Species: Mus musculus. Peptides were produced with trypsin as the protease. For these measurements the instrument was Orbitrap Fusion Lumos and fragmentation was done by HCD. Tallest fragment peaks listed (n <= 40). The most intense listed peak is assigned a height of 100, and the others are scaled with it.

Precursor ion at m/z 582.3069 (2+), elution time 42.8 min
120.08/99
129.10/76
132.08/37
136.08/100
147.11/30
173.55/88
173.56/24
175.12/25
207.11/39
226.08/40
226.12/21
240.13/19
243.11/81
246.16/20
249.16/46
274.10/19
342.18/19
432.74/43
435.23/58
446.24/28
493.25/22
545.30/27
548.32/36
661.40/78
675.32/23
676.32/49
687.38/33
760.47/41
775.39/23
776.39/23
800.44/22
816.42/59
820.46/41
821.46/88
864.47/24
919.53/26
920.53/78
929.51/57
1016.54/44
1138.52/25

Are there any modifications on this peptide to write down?
None to report.

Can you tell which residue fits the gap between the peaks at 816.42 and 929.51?
gap=113.09; residue=leucine or isoleucine (L/I); residue mass=113.08

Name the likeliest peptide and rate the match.
- FSLENLQANK 0.99

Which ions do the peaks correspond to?
147.11 y_1; 687.38 y_6; 816.42 y_7; 929.51 y_8; 1016.54 y_9; 129.10 y_1-H2O; 207.11 a_2; 120.08 immonium F

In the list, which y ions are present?
y1, y6, y7, y8 and y9.